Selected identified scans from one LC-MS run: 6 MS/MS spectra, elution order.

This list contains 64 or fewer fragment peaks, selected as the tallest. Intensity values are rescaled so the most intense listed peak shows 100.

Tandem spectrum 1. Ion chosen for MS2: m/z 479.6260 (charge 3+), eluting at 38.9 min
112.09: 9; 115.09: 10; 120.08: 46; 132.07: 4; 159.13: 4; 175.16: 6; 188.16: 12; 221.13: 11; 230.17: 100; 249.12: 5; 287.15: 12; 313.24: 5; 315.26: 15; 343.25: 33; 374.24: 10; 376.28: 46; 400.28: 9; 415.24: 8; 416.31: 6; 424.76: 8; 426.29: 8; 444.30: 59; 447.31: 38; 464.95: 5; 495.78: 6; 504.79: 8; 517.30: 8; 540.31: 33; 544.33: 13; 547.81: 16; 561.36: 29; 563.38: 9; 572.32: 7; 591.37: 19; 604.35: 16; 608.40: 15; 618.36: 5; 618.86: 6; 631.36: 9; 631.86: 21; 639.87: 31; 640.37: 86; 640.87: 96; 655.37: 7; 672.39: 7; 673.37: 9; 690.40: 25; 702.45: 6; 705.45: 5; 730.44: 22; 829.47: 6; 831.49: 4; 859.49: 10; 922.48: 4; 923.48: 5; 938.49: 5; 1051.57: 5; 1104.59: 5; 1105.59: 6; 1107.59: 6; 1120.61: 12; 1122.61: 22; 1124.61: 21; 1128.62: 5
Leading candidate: [+229.1629]-LTFRENAK[+229.1629] (99%)
Observed mass: 1435.856 Da
Identified fragments: 112.09 [immonium R-NH3], 120.08 [immonium F], 230.17 [intact tag], 315.26 [a1], 343.25 [b1], 374.24 [b4^2], 376.28 [y1], 415.24 [y5-NH3^2], 416.31 [a2], 426.29 [b2-H2O], 444.30 [b2], 447.31 [y2], 495.78 [b6^2], 544.33 [y3-NH3], 547.81 [y7^2], 561.36 [y3], 563.38 [a3], 591.37 [b3], 672.39 [y4-H2O], 673.37 [y4-NH3], 690.40 [y4], 730.44 [b4-NH3], 829.47 [y5-NH3], 859.49 [b5-NH3]

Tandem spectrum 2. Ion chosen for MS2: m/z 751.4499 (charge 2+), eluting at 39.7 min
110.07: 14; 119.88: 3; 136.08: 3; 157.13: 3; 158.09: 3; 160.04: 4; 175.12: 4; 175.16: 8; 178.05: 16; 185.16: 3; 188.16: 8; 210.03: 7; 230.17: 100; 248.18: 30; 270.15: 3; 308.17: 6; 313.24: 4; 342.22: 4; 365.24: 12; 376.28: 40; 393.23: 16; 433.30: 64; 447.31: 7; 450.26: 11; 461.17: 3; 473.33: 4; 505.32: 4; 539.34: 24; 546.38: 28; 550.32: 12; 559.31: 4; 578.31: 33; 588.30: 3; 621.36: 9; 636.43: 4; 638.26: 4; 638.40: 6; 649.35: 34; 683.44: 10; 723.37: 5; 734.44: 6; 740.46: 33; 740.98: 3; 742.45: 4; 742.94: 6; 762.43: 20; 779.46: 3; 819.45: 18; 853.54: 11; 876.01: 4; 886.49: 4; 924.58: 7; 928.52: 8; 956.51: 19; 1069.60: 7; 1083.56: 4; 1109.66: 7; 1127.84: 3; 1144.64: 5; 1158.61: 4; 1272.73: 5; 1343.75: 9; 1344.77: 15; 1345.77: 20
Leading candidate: [+229.1629]-YGQAIGHIGK[+229.1629] (99%)
Observed mass: 1500.885 Da
Identified fragments: 110.07 [immonium H], 136.08 [immonium Y], 230.17 [intact tag], 308.17 [int. IGH], 365.24 [a1], 376.28 [y1], 393.23 [b1], 433.30 [y2], 450.26 [b2], 546.38 [y3], 550.32 [a3], 578.31 [b3], 621.36 [a4], 649.35 [b4], 683.44 [y4], 734.44 [a5], 740.46 [y5], 742.45 [parent-H2O^2], 742.94 [parent-H2O^2 iso1], 762.43 [b5], 819.45 [b6], 853.54 [y6], 924.58 [y7], 928.52 [a7], 956.51 [b7], 1069.60 [b8], 1109.66 [y9]

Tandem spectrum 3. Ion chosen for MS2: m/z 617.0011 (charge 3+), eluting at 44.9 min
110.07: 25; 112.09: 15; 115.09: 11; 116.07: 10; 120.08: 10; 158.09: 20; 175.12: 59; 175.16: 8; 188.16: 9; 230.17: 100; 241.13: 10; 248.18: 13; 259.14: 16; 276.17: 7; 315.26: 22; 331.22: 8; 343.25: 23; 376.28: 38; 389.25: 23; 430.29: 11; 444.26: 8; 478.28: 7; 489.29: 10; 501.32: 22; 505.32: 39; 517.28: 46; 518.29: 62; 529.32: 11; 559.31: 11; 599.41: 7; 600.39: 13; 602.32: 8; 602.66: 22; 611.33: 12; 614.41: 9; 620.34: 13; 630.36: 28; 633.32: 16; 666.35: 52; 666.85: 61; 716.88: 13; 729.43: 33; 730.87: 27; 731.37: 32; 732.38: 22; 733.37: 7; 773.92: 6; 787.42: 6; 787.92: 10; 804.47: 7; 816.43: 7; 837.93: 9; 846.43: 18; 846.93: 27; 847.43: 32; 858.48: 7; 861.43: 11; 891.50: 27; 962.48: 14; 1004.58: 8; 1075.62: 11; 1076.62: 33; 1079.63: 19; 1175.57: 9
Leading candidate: [+229.1629]-TGELTRTEVDELTR (99%)
Observed mass: 1847.981 Da
Identified fragments: 112.09 [immonium R-NH3], 158.09 [y1-NH3], 175.12 [y1], 230.17 [intact tag], 259.14 [y2-NH3], 276.17 [y2], 331.22 [b1], 389.25 [y3], 444.26 [b6^2], 489.29 [a3], 517.28 [b3], 518.29 [y4], 559.31 [b8^2], 611.33 [parent-NH3^3], 630.36 [b4], 633.32 [y5], 666.35 [b10^2], 666.85 [y11^2], 730.87 [b11^2], 731.37 [b11^2 iso1], 732.38 [y6], 787.42 [b12^2], 787.92 [b12^2 iso1], 861.43 [y7], 962.48 [y8]

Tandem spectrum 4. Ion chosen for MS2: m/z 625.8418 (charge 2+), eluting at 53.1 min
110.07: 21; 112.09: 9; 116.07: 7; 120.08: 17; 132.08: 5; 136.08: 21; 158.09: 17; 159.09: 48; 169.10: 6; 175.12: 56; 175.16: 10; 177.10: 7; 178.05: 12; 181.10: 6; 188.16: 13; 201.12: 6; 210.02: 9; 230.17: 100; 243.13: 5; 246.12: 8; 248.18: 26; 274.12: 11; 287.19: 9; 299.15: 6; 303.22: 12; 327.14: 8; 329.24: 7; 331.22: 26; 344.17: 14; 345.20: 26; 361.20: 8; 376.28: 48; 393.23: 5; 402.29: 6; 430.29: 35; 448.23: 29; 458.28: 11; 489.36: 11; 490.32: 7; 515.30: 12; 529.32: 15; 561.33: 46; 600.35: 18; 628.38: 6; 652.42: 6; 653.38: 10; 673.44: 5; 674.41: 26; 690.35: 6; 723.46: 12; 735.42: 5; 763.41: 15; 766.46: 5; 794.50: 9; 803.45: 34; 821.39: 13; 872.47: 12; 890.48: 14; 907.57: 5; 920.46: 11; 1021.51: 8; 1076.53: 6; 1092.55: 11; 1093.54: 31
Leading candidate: [+229.1629]-TVMLESWR (99%)
Observed mass: 1249.669 Da
Identified fragments: 112.09 [immonium R-NH3], 158.09 [y1-NH3], 159.09 [immonium W], 175.12 [y1], 230.17 [intact tag], 243.13 [int. LE], 246.12 [int. SW-CO], 274.12 [int. SW], 303.22 [a1], 331.22 [b1], 344.17 [y2-NH3], 361.20 [y2], 402.29 [a2], 430.29 [b2], 448.23 [y3], 561.33 [b3], 674.41 [b4], 690.35 [y5], 803.45 [b5], 821.39 [y6], 872.47 [b6-H2O], 890.48 [b6], 920.46 [y7]
Probable co-eluting peptide: [+229.1629]-DIAAYIK[+229.1629], 2+, precursor 626.39. Ions: 376.28 [y1], 458.28 [b2], 489.36 [y2], 529.32 [b3], 600.35 [b4], 652.42 [y3], 723.46 [y4], 763.41 [b5], 794.50 [y5], 907.57 [y6]

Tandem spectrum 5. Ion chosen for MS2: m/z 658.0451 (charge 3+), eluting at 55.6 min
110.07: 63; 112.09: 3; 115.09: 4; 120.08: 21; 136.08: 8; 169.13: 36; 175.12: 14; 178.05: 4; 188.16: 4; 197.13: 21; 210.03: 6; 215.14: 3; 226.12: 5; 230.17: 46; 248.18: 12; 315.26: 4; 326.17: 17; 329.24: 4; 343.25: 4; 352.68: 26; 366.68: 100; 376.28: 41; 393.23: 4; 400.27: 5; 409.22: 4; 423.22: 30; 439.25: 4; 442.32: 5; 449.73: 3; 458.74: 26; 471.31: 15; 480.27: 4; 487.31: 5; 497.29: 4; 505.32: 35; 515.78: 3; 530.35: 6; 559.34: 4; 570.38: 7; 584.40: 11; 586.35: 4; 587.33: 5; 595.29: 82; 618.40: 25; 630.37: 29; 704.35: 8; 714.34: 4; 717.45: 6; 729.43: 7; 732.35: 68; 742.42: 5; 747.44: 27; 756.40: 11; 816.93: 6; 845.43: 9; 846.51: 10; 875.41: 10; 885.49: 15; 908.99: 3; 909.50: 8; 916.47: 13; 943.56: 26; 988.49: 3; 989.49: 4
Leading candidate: [+229.1629]-YSDHIALPVEIEK[+229.1629] (99%)
Observed mass: 1971.113 Da
Identified fragments: 110.07 [immonium H], 136.08 [immonium Y], 169.13 [int. PV-CO], 197.13 [int. PV], 230.17 [intact tag], 326.17 [int. PVE], 366.68 [b4^2], 376.28 [y1], 393.23 [b1], 423.22 [b5^2], 439.25 [int. LPVE], 449.73 [b6-H2O^2], 458.74 [b6^2], 480.27 [b2], 487.31 [y2-H2O], 505.32 [y2], 595.29 [b3], 618.40 [y3], 704.35 [a4], 714.34 [b4-H2O], 729.43 [y4-H2O], 732.35 [b4], 747.44 [y4], 845.43 [b5], 846.51 [y5], 916.47 [b6], 943.56 [y6]

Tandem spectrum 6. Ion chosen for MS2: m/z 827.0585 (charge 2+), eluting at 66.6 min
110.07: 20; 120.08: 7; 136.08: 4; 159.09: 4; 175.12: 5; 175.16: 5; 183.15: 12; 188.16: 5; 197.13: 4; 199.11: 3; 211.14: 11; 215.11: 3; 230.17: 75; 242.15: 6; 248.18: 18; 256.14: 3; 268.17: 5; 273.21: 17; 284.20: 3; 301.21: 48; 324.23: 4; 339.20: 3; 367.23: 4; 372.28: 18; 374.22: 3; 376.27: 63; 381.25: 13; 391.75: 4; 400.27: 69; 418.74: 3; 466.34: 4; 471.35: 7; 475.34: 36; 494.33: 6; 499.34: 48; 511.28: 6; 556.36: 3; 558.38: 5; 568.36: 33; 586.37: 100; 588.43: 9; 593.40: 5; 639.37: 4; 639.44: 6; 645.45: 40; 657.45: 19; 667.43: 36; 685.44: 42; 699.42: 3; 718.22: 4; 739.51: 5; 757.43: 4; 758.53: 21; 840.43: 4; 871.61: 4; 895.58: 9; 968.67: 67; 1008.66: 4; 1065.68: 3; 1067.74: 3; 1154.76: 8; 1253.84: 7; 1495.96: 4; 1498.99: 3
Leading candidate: [+229.1629]-AVVSVPIIGIVK[+229.1629] (99%)
Observed mass: 1652.102 Da
Identified fragments: 183.15 [int. PI-CO], 197.13 [int. VP], 211.14 [int. PI], 230.17 [intact tag], 273.21 [a1], 284.20 [int. IIG], 301.21 [b1], 324.23 [int. PII], 372.28 [a2], 376.27 [y1], 381.25 [int. PIIG], 400.27 [b2], 471.35 [a3], 475.34 [y2], 494.33 [int. PIIGI], 499.34 [b3], 558.38 [a4], 568.36 [b4-H2O], 586.37 [b4], 588.43 [y3], 593.40 [int. PIIGIV], 645.45 [y4], 657.45 [a5], 667.43 [b5-H2O], 685.44 [b5], 758.53 [y5], 871.61 [y6], 895.58 [b7], 968.67 [y7], 1008.66 [b8], 1065.68 [b9], 1067.74 [y8], 1154.76 [y9], 1253.84 [y10]

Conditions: Digestion: trypsin.